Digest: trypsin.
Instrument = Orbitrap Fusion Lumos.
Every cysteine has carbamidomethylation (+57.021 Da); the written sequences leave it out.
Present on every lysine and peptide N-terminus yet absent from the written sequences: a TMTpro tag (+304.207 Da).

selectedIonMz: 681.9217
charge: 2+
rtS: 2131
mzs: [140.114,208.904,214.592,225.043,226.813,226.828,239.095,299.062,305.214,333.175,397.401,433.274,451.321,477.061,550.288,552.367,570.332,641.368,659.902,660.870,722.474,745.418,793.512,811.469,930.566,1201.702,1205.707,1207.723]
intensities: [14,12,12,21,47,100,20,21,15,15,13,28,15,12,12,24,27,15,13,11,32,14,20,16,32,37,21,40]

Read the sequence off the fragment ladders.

A neutral mass of 1361.829 Da follows from the precursor at m/z 681.9217 with charge 2+.

y ladder, read from the C-terminal end, beginning with water plus a proton (19.018):
y1 451.321: +432.303 = K(+304.21)
y2 552.367: +101.046 = T
y4 722.474: +170.107 = a gap that may be A + V, or G + L/I (this step gives no order)
y5 793.512: +71.038 = A
y6 930.566: +137.054 = H
MH+ - last y ion: 432.27 = Q with the terminal +304.21

b series | from N-terminus | start H+ (1.007):
b1 433.274: +432.267 = Q with the terminal +304.21
b2 570.332: +137.058 = H
b3 641.368: +71.036 = A
b5 811.469: +170.101 = a gap that may be A + V, or G + L/I (this step gives no order)
Gap between the last b ion and the whole peptide (MH+, less water): 533.36 = a gap that may be K(+304.21) + T (this step gives no order)

What the steps support is QHA[170.101 Da]TK; they leave the rest open.

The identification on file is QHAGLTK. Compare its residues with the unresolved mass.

Gap 170.101 -> GL (170.106)
Peptide mass: 1361.828 Da (calculated).

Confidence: high
Peak identities: y4 (722.474) | y6 (930.566) | b1 (433.274) | b2 (570.332) | y2 (552.367) | y5 (793.512) | b5 (811.469) | b3 (641.368) | y1 (451.321) | cleaved tag (305.214)